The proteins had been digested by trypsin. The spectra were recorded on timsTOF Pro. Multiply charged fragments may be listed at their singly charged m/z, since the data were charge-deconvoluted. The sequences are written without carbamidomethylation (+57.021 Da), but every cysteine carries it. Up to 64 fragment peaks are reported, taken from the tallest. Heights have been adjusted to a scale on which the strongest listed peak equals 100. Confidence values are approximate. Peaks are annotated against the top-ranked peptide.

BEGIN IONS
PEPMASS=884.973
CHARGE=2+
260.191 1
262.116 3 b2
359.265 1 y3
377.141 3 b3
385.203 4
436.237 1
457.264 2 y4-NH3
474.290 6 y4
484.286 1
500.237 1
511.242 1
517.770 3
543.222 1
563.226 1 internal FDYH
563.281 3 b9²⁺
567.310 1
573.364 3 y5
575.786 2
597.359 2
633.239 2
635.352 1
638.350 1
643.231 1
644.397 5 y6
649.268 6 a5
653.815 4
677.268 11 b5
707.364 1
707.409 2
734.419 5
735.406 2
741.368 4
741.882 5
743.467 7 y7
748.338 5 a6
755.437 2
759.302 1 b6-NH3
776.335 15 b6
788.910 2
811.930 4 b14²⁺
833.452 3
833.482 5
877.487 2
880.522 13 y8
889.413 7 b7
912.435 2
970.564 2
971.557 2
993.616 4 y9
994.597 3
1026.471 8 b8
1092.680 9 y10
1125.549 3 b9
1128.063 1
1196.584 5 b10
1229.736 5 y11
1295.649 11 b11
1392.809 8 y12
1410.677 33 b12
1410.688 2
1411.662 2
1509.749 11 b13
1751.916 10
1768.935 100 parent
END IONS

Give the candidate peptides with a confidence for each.
NFDYHVLHVAVDVIK
Assignment confidence: very high, 99%